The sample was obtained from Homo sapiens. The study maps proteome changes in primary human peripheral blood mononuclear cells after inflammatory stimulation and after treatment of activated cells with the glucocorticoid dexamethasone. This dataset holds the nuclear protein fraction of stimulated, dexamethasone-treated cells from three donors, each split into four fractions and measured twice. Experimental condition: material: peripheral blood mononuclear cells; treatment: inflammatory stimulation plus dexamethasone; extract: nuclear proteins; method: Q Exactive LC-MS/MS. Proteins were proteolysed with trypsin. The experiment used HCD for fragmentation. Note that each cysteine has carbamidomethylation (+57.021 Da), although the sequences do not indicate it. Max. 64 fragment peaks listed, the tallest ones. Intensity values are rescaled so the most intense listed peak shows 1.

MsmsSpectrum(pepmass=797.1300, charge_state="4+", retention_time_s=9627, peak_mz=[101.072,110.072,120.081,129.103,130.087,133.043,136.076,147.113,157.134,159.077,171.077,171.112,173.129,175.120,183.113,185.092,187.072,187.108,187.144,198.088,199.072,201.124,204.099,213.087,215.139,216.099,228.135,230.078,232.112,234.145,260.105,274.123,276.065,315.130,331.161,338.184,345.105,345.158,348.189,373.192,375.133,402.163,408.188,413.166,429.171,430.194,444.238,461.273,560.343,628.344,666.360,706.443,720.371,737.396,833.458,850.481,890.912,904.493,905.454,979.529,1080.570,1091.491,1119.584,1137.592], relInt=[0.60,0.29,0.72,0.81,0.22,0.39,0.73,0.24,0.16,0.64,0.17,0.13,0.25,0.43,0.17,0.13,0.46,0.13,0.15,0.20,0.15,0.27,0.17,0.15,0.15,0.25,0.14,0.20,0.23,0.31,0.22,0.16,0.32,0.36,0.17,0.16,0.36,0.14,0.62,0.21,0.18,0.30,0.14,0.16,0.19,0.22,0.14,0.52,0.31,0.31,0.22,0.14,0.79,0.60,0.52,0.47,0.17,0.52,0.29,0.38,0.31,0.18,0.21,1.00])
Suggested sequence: DAQSPDESKTN(deam)EKLYTVCDVALCVINSK (leaning, 75%); alternatively DAQSPDESKTNEKLYTVCDVALCVINSK with an M+1 precursor (doubtful, 15%)
The extra dalton could be deamidation or an isotope peak.
Protein: Sister chromatid cohesion protein PDS5 homolog A (PDS5A, Q29RF7)
Residues: 1062-1089
Observed mass: 3184.491 Da
Ion assignments, taking the likeliest candidate:
Imm-Q: 101.072
y1-H2O: 129.103
y1-NH3: 130.087
Imm-C(cam): 133.043
Imm-Y: 136.076
y1: 147.113
a2: 159.077
b2: 187.072
y2: 234.145
b3: 315.130
y3-NH3: 331.161
internal ALC: 345.158
y3: 348.189
internal LCV: 373.192
internal VCD: 375.133
b4: 402.163
y4: 461.273
y5: 560.343
y6: 720.371
y7: 833.458
y8: 904.493